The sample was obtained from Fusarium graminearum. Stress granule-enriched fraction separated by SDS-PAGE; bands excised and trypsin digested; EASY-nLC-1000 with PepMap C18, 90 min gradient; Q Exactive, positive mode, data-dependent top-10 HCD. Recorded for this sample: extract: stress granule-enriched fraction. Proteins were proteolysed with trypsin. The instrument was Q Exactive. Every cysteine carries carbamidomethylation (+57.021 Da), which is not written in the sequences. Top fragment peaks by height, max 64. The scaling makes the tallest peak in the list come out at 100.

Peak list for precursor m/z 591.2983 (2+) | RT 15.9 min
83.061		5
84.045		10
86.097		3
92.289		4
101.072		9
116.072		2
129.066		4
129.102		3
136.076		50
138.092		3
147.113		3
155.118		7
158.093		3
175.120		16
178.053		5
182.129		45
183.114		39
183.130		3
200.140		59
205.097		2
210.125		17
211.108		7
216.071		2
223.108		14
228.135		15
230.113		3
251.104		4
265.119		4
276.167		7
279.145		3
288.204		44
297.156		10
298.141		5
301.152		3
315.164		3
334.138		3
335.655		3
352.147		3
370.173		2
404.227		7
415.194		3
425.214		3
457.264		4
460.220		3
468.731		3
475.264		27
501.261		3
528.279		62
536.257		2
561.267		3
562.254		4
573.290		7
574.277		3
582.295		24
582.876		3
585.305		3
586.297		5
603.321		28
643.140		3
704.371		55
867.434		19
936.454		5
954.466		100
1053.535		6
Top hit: QVSYTQAQTR, confident
PTMs: none
Elemental formula: C49H80N16O18
Monoisotopic mass: 1180.5836 Da
Share of listed intensity explained: 65%
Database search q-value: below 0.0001
Order not fixed by the main ion series: none
Peak annotations: 954.466: y8, 200.140: a2, 704.371: y6, 136.076: immonium Y, 603.321: y5, 475.264: y4, 582.295: prec-18(2+), 867.434: y7, 210.125: b2-18, 175.120: y1, 228.135: b2, 223.108: internal SY-28, 297.156: b3-18, 84.045: immonium Q-17, 101.072: a1, 211.108: b2-17, 404.227: y3, 276.167: y2, 1053.535: y9, 298.141: b3-17, 586.297: y5-17, 936.454: y8-18, 265.119: internal YT, 251.104: internal SY, 562.254: b5-17, 468.731: y8-18(2+), 460.220: b4-18, 301.152: internal TQA, 315.164: b3, 230.113: internal TQ, 425.214: y7-18(2+), 158.093: y1-17, 561.267: b5-18